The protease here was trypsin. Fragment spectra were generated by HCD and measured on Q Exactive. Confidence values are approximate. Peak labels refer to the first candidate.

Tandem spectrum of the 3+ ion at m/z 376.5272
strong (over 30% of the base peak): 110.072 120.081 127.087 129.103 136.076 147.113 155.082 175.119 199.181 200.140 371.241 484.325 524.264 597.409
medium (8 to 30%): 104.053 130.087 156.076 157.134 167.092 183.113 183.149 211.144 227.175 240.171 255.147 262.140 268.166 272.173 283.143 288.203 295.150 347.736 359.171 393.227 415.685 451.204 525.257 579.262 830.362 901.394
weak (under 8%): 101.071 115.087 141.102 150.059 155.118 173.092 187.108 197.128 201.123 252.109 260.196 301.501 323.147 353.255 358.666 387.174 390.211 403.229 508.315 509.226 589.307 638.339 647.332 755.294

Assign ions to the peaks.
imm M	104.05
imm H	110.07
y1-18	129.10
y1-17	130.09
y1	147.11
a2	199.18
b2	227.18
internal-GGH	252.11
y2	262.14
internal-AGGH	323.15
y5^2	358.67
y6^2	387.17
y7^2	415.69
y8^2	451.20
y4	579.26
y7	830.36
y8	901.39

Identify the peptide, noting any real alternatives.
LLAGGHWMDK
Est. probability: 99%

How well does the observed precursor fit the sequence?
The theoretical value, m/z 376.5271, yields a relative error of +0.4 ppm.

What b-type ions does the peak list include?
b2.

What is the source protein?
Glucose-6-phosphate isomerase (GPI, A0A8V0XXA9, Gallus gallus), residues 298 to 307; the same sequence is also encoded elsewhere (other genes: 1).

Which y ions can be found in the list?
y1, y2, y4, y5, y6, y7 and y8.